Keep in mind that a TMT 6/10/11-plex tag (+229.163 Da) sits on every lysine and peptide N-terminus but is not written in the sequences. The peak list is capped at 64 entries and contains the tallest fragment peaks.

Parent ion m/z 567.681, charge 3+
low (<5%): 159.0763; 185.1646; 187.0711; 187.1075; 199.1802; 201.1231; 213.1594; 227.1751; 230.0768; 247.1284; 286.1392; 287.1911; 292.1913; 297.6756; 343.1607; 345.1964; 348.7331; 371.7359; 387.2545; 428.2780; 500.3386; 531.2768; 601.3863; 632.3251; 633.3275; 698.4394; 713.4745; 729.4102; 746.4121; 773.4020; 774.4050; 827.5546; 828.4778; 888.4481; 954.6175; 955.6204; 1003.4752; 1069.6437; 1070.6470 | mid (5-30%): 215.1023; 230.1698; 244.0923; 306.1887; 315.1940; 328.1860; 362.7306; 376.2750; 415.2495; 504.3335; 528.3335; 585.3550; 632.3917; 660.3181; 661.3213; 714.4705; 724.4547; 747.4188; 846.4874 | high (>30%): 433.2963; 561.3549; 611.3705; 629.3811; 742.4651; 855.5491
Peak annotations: 376.28 y1 +K, 433.30 y2 +G, 504.33 y3 +A, 561.35 y4 +G, 632.39 y5 +A, 747.42 y6 +D, 846.49 y7 +V, 287.19 b1 +G, 415.25 b2 +Q, 528.33 b3 +L, 629.38 b4 +T, 742.47 b5 +L, 855.55 b6 +I, 954.62 b7 +V, 1069.64 b8 +D, 729.41 y6-H2O, 828.48 y7-H2O, 611.37 b4-H2O, 724.45 b5-H2O, 387.25 a2, 500.34 a3, 601.39 a4, 714.47 a5, 827.55 a6, 159.08 int. DA-CO, 185.16 int. IV-CO, 187.07 int. DA, 187.11 int. VD-CO, 199.18 int. LI-CO, 213.16 int. IV, 215.10 int. VD, 227.18 int. LI, 244.09 int. DAG, 286.14 int. VDA, 328.19 int. IVD, 343.16 int. VDAG, 230.17 cleaved tag, 955.62 b7 isotope, 1070.65 b8 isotope
Likeliest peptide: GQLTLIVDAGAGK
Probability correct: 99%
Modifications: only the fixed ones | Formula: C70[13C]8H135N17[15N]2O22 | Calculated mass: 1700.0238 Da | Share of listed intensity explained: 82% | Bond coverage: 12 of 12 | Protein: Probable 6-phosphogluconolactonase (Pgls, Q9VZ64) | Protein positions: 225-237 | Taxon: Drosophila melanogaster | Precursor neutral mass: 1700.021 Da

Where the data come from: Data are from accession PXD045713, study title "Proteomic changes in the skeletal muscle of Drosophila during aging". Material from Drosophila melanogaster was analysed. The sample: run type: fraction series; strain: w1118; material: thorax (skeletal muscle), male; mixed conditions: age 1 week and 8 weeks; fraction: 1. enzyme=trypsin. Fragment spectra were generated by HCD and measured on Orbitrap Fusion.